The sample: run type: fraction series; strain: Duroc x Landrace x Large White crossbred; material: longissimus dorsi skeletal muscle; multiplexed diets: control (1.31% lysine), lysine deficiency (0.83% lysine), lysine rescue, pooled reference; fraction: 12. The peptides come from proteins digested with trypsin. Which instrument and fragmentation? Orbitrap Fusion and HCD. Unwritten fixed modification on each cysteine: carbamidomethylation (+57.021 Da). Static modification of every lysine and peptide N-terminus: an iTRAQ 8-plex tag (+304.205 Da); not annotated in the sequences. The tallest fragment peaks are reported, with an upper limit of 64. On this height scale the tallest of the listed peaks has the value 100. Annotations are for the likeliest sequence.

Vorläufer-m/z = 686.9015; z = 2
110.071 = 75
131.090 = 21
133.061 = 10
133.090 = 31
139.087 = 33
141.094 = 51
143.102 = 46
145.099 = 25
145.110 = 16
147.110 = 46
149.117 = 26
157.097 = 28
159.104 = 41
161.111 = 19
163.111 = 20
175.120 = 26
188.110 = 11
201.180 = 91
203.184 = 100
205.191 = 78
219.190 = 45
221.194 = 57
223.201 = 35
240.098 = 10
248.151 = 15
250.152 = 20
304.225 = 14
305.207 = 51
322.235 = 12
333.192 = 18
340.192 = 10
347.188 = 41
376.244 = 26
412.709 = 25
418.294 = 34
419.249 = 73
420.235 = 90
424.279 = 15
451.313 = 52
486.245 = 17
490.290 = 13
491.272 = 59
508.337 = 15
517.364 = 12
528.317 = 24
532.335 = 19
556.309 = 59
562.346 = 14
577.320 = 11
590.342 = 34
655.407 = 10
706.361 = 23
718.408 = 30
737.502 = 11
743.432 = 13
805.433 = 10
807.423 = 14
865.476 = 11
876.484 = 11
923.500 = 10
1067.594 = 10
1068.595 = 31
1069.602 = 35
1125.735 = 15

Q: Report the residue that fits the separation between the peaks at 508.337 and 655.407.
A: Gap 147.070: phenylalanine (F), residue mass 147.068.

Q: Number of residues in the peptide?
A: Number of residues: 7.

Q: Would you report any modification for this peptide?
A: No.

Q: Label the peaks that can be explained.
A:
y1	451.313
y2	508.337
y3	655.407
b1	420.235
b2	491.272
b3	590.342
b4	718.408
b5	865.476
a3	562.346

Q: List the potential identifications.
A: DAVQFGK
P(correct): 0.98